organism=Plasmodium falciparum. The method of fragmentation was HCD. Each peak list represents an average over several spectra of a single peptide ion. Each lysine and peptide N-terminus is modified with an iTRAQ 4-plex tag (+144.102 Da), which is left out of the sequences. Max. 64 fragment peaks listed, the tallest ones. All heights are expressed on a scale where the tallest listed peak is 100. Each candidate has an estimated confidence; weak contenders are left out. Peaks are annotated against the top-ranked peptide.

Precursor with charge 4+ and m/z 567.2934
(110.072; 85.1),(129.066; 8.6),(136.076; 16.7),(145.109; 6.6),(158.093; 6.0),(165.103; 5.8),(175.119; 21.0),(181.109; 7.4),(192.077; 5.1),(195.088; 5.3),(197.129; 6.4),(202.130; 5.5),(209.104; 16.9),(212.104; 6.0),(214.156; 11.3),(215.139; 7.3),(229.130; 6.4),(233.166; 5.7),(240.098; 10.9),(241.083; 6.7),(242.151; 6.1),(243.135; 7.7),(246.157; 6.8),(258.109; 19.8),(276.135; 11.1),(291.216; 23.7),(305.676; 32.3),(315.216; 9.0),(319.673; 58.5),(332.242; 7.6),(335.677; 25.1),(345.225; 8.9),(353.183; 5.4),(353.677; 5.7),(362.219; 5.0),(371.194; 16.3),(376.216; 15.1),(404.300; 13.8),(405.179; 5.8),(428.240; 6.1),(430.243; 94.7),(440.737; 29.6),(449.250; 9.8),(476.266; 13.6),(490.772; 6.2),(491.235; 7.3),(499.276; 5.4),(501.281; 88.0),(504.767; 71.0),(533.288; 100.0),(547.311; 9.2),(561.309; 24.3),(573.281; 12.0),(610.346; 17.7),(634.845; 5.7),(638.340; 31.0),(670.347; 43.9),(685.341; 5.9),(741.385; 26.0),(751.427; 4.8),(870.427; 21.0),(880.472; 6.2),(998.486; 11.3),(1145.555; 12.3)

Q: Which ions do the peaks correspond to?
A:
y1 +R 175.12
y2 +A 246.16
y3 +V 345.23
y4 +M 476.27
y5 +G 533.29
y6 +H 670.35
y6++ 335.68
y7 +A 741.39
y7++ 371.19
y8 +E 870.43
y9 +Q 998.49
y10 +F 1145.56
y10++ 573.28
b1 +G 202.13
b2 +L 315.22
b3 +D 430.24
b4 +A 501.28
b5 +H 638.34
b5++ 319.67
b6 +L 751.43
b6++ 376.22
b7 +E 880.47
b7++ 440.74
b8++ +Q 504.77
b9++ +I 561.31
b10++ +F 634.85
y1-NH3 158.09
y2-NH3 229.13
y9-NH3++ 491.24
y12-NH3++ 685.34
a5 610.35
int. AH-CO 181.11
int. HG 195.09
int. AH 209.10
int. QI-CO 214.16
int. LE-CO 215.14
int. EQ-H2O 240.10
int. QI 242.15
int. LE 243.14
int. EQ 258.11
int. FQ 276.14
int. FQE 405.18
imm H 110.07
tag ion 145.11

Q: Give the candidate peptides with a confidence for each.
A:
1. GLDAHLEQIFQEAHGMVAR, probability 0.99